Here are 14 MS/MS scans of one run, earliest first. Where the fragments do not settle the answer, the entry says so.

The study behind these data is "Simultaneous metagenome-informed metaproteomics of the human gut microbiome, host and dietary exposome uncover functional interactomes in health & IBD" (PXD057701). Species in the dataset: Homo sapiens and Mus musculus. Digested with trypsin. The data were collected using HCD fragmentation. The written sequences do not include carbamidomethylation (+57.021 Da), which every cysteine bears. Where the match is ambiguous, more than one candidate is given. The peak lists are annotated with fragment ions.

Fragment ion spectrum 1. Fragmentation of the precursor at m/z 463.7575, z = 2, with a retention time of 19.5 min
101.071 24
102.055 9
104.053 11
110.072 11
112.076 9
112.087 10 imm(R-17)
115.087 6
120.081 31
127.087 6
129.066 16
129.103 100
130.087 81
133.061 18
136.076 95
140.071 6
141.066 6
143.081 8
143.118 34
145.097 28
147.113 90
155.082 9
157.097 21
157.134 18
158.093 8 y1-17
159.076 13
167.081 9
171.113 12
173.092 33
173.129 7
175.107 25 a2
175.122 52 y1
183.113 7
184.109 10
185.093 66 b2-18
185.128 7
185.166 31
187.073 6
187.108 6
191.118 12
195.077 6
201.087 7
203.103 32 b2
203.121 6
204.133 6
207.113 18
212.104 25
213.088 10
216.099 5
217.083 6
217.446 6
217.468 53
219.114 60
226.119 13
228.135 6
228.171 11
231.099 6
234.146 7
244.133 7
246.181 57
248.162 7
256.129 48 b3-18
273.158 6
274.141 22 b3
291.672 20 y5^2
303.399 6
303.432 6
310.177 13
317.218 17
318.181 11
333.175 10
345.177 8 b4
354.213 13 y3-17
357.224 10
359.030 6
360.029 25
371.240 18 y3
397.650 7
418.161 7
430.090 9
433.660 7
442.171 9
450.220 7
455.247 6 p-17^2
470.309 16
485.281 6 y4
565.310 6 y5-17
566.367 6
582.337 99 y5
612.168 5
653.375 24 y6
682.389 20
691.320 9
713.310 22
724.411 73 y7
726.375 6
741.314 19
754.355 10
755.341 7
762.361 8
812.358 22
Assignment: TTAAPNPVR [0.99]
Organism: Mus musculus
Stretches of unproven order: P7-V8

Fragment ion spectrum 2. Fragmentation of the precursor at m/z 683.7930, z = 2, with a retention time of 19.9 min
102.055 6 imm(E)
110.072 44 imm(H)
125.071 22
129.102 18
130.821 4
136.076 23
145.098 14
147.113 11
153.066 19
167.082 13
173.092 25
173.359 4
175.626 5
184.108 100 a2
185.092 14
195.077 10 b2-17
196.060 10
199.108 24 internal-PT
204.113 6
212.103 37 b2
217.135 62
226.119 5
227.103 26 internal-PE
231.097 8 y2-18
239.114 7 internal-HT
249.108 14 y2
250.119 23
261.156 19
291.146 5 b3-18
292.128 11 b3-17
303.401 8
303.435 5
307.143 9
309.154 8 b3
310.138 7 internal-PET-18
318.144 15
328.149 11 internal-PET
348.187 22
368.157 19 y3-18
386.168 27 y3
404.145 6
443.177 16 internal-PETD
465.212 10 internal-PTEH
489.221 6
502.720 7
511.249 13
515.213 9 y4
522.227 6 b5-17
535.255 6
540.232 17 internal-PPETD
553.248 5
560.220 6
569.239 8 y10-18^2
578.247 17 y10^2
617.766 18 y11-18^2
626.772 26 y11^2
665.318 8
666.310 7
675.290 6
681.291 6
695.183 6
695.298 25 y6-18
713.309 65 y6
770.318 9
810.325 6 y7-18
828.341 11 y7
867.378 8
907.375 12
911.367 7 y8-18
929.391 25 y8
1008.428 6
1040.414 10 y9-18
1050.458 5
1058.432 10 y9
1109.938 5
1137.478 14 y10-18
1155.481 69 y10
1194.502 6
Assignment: NPPETDPTEHTE [0.99]
Organism: Mus musculus
Stretches of unproven order: P7-T8, T11-E12

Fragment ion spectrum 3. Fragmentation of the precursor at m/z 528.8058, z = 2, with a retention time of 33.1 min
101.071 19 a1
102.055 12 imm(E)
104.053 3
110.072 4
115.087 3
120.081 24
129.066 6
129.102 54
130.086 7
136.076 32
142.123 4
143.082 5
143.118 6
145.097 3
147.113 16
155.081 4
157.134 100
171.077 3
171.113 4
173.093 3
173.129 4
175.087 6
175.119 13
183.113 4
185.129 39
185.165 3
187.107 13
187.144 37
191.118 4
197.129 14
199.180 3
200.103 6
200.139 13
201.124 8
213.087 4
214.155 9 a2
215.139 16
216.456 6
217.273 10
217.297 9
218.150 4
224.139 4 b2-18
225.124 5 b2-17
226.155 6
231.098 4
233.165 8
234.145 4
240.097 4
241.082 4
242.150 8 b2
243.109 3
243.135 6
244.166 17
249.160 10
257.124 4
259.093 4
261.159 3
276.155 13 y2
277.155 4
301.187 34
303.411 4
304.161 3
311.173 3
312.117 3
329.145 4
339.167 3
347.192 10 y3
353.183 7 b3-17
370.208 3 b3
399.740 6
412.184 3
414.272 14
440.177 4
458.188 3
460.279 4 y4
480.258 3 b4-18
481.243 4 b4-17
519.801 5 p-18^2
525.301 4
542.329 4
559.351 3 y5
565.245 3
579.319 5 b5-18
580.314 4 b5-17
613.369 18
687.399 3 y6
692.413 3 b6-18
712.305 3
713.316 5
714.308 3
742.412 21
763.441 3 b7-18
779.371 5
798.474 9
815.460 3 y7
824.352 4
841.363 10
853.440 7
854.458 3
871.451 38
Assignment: QLQQVIAKE [0.90]
Stretches of unproven order: Q1-L2, K8-E9

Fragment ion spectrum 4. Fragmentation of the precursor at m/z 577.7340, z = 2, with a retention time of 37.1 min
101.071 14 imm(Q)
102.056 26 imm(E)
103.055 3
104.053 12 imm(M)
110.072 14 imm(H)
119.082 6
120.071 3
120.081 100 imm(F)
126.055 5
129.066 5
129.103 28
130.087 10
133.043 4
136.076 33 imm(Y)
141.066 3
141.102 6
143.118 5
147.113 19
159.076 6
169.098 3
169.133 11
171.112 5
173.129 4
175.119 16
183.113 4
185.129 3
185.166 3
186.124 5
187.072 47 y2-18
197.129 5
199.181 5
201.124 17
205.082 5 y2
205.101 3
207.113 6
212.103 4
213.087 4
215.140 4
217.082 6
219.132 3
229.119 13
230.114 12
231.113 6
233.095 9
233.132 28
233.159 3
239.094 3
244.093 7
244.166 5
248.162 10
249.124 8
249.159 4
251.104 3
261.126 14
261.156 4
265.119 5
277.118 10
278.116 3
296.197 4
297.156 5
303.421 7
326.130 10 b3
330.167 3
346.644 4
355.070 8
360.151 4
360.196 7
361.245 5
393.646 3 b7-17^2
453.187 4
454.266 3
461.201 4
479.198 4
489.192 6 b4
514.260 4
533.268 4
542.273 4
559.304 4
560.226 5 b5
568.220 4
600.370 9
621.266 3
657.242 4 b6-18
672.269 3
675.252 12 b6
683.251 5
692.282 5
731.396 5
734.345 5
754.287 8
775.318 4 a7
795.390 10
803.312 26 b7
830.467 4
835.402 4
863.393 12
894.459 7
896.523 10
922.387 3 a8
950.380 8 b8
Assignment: MGHYADQFEG [0.99]
Organism: Mus musculus
Stretches of unproven order: M1-H3, E9-G10

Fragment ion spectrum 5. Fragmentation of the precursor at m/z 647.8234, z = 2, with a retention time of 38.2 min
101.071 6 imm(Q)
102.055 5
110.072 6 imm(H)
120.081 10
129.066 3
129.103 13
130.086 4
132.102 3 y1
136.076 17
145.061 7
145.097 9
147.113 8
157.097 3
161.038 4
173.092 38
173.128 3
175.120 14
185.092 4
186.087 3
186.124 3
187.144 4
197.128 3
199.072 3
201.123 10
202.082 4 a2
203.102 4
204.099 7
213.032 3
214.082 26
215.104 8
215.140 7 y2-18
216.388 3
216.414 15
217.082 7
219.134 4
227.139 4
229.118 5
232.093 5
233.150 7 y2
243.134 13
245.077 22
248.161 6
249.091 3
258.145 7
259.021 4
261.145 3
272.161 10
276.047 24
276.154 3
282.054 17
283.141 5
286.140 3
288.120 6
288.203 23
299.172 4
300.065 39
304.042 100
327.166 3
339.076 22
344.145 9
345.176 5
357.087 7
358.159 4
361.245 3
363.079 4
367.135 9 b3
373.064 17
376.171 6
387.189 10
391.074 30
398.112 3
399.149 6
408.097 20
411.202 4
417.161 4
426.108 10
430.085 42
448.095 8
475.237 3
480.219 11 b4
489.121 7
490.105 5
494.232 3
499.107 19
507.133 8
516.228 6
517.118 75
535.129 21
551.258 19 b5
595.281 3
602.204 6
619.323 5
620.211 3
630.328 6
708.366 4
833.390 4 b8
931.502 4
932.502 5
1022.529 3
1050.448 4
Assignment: DNHLAPGQQTTL [0.50]; alternatively another sequence or form [0.50]

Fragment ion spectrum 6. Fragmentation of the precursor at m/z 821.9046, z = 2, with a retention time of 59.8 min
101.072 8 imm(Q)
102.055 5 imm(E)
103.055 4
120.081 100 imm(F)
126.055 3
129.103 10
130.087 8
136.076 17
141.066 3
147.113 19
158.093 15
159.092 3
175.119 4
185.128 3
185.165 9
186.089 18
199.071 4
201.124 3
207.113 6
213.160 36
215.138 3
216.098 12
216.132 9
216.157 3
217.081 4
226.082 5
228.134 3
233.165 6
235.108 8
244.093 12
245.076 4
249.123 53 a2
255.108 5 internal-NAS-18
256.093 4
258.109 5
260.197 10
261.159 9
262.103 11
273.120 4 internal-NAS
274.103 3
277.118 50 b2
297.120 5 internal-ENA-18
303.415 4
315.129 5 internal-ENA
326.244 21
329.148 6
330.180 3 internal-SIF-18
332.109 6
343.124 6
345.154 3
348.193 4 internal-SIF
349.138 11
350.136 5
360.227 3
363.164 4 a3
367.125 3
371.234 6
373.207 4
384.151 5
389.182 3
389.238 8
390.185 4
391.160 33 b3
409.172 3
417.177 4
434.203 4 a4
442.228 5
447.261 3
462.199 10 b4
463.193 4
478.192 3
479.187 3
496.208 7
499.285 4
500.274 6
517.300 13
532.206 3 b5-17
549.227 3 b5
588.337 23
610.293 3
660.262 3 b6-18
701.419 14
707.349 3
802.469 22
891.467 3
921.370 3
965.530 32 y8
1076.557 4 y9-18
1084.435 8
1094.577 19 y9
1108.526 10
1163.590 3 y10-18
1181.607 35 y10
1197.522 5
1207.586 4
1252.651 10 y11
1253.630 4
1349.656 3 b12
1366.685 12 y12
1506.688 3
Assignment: FENASEETKISIFQ [0.80]; alternatively another sequence or form [0.20]

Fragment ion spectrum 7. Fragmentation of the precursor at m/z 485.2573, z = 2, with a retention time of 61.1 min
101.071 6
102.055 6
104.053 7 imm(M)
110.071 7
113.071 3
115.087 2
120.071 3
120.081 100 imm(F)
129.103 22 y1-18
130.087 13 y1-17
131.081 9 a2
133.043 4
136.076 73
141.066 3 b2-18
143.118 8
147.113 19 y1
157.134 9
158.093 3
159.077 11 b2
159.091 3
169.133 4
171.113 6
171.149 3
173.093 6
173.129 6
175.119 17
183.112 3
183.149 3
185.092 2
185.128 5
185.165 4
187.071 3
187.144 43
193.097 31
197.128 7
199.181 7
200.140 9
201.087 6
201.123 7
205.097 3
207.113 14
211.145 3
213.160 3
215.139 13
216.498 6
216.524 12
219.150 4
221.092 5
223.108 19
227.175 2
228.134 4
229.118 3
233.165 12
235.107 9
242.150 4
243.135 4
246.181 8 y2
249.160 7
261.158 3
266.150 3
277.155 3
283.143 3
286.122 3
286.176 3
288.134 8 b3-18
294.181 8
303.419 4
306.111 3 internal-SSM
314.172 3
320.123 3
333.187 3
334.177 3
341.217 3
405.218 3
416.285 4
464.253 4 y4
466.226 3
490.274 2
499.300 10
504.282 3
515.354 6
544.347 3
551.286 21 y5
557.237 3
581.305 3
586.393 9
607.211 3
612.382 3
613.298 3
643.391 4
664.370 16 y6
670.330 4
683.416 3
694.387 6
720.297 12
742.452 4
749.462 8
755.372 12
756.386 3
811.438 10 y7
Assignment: ASFLSSMVK [0.99]
Organism: Mus musculus
Stretches of unproven order: A1-S2, S6-M7

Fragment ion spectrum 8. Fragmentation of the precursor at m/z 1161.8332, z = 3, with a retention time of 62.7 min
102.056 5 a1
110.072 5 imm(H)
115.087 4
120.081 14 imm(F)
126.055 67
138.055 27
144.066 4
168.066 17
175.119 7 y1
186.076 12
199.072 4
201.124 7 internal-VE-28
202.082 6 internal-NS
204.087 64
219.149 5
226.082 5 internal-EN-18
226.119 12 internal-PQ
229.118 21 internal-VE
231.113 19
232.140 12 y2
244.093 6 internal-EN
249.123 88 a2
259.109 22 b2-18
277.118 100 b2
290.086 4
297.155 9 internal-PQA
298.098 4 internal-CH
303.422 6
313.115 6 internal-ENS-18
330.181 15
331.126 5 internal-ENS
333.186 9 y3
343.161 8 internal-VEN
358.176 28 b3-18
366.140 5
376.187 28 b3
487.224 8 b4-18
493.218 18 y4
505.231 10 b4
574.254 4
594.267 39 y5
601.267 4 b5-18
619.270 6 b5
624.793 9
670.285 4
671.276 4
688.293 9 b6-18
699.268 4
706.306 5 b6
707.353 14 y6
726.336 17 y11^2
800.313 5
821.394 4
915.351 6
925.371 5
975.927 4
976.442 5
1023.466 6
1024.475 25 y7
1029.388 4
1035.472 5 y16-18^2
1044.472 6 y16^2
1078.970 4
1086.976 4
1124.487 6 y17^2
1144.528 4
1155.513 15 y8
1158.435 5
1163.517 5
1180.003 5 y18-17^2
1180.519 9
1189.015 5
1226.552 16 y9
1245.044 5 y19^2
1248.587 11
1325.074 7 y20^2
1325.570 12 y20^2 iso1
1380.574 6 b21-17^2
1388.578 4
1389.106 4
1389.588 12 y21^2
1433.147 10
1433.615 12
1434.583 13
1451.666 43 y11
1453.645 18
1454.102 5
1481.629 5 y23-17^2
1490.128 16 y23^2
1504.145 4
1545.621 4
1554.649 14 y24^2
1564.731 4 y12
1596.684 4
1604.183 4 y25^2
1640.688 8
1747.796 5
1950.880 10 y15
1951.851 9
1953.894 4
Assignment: EFVENSECIQCHPECLPQAMN(+203.08)ITCTGR [0.90]
Stretches of unproven order: E1-F2, I9-Q10, P13-C15, P17-Q18

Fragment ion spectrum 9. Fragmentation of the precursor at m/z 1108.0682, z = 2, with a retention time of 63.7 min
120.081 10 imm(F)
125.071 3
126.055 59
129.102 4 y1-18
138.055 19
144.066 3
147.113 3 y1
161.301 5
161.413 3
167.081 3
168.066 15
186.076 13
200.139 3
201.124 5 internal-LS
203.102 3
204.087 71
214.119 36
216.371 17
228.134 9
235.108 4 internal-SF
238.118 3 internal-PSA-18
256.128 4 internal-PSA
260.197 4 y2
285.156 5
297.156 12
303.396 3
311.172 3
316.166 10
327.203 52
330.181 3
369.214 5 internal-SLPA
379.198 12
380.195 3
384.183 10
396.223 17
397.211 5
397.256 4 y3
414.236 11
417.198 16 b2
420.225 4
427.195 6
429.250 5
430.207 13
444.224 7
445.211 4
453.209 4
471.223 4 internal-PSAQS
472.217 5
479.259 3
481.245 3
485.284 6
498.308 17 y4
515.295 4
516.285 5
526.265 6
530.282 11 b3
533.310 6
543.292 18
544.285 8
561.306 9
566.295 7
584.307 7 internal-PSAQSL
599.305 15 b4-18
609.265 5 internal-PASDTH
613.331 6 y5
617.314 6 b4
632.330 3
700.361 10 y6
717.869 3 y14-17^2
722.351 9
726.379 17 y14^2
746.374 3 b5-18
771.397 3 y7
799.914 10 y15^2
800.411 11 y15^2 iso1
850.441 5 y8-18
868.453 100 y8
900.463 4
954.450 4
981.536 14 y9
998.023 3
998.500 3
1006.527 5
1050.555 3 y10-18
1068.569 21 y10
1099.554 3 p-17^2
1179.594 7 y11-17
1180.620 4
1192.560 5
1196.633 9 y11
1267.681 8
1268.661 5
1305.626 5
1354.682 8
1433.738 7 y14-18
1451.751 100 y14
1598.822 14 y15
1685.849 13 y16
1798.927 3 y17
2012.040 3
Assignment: VN(+203.08)LSFPSAQSLPASDTHLK [0.85]; alternatively another sequence or form [0.15]
Organism: Mus musculus
Stretches of unproven order: V1-N2, P6-A8

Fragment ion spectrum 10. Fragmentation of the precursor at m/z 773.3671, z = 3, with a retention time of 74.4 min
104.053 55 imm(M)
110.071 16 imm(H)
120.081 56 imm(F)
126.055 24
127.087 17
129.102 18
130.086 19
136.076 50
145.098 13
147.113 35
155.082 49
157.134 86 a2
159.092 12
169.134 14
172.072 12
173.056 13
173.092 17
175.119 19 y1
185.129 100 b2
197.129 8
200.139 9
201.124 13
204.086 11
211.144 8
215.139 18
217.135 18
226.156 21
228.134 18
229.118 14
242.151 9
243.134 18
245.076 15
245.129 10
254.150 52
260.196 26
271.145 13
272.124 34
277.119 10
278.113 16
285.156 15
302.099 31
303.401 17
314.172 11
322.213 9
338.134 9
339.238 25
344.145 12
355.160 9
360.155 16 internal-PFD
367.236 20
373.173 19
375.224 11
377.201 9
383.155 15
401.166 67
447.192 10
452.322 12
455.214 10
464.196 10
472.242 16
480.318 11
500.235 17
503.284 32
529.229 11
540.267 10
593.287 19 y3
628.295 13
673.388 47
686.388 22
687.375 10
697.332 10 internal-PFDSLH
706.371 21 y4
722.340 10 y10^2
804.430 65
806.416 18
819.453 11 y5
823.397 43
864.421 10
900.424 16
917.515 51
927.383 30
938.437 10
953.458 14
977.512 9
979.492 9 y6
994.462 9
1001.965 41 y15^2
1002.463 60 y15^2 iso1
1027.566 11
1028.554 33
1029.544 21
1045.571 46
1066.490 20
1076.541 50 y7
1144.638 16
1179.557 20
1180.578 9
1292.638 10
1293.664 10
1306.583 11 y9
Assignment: ALMPFDSLHDDPCLLTN(+203.08)R [0.80]; alternatively ALMPFDSLHDDPCLLT(+203.08)NR [0.10]
Organism: Mus musculus

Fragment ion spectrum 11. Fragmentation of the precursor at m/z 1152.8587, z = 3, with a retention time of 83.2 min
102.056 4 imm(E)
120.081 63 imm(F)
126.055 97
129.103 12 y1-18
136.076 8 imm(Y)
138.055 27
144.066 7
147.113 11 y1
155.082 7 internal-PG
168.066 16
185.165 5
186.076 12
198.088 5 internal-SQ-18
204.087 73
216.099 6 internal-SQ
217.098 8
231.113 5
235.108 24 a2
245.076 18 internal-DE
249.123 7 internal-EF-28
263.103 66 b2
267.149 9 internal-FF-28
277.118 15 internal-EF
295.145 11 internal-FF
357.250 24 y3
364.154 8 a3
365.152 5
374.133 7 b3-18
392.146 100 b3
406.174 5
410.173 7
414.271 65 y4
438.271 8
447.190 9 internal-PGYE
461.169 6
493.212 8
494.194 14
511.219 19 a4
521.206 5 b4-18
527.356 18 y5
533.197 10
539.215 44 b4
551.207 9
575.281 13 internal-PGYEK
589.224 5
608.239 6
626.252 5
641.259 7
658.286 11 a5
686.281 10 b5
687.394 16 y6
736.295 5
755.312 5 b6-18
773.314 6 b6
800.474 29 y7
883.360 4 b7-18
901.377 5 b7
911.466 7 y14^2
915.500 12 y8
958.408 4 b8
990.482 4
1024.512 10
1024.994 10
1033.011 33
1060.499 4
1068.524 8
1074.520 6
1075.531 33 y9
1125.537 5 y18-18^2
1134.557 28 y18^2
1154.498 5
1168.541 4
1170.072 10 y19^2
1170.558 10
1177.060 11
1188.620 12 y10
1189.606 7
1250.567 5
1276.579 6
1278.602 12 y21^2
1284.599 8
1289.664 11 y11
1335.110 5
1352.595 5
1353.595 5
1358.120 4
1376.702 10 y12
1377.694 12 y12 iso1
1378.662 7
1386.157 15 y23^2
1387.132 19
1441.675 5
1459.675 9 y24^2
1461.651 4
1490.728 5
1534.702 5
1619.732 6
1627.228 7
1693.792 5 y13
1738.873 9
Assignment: FDEFFSQGCAPGYEKN(+203.08)STLCDLCIGPLK [0.85]; alternatively another sequence or form [0.15]
Stretches of unproven order: F1-D2, P11-E14, P26-L27

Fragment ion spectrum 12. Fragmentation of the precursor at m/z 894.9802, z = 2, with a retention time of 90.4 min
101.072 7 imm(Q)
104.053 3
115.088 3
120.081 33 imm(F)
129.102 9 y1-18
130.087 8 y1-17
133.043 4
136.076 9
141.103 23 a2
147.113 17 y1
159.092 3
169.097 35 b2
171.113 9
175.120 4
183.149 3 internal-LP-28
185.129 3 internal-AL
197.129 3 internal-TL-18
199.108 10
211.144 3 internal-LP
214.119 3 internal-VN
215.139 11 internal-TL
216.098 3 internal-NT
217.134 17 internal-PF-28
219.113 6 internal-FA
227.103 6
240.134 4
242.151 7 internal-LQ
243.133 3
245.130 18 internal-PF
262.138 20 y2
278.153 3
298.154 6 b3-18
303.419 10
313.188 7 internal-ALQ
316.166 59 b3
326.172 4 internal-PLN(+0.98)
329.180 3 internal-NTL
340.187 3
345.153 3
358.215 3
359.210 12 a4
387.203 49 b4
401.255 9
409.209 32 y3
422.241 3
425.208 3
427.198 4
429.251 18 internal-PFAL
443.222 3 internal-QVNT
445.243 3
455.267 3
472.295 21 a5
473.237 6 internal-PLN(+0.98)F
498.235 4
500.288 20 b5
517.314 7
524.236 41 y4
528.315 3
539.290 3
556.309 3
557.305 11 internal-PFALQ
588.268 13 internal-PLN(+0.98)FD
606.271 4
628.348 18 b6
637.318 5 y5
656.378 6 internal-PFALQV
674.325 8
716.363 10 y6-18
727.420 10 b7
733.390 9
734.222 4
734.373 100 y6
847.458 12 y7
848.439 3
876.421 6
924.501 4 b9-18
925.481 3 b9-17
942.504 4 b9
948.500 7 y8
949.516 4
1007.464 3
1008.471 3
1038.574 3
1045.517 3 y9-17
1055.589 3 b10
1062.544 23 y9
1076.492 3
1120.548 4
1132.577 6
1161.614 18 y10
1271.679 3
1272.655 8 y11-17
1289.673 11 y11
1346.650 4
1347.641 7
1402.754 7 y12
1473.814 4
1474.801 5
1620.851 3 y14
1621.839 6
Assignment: APFALQVNTLPLN(+0.98)FDK [0.99]
Organism: Mus musculus
Stretches of unproven order: A1-P2

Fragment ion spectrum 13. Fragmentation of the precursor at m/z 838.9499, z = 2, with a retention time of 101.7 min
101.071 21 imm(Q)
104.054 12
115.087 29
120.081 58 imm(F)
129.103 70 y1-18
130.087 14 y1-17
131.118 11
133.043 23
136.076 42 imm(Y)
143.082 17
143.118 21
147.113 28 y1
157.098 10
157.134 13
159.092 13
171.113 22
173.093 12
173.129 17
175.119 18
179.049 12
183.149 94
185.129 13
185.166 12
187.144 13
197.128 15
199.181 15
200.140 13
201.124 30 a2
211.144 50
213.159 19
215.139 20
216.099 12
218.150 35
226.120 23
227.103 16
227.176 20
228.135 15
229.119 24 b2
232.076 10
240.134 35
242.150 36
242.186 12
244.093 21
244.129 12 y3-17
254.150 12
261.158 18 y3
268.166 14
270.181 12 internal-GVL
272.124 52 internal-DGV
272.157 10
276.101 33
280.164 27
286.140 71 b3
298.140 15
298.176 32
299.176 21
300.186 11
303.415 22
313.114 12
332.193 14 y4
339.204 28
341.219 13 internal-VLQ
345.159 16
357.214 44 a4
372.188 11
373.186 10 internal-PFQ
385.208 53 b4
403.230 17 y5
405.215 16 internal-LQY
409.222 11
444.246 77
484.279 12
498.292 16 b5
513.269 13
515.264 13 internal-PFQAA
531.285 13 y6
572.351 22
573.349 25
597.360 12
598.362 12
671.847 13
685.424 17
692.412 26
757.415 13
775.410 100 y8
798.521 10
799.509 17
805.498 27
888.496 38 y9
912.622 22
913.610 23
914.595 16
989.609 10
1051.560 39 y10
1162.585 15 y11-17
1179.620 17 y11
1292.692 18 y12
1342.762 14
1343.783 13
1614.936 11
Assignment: IDGVLQYLPFQAAGGK [0.90]
Organism: Mus musculus
Stretches of unproven order: I1-D2, P9-F10

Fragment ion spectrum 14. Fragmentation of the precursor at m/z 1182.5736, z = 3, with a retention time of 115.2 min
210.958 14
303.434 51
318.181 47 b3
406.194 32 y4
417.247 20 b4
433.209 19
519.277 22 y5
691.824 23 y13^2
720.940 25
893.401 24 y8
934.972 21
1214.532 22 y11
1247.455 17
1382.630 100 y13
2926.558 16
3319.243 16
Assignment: GFIVFNNDDWALSATLQTGLPAGTYCDVISGDK [0.60]; alternatively another sequence or form [0.40]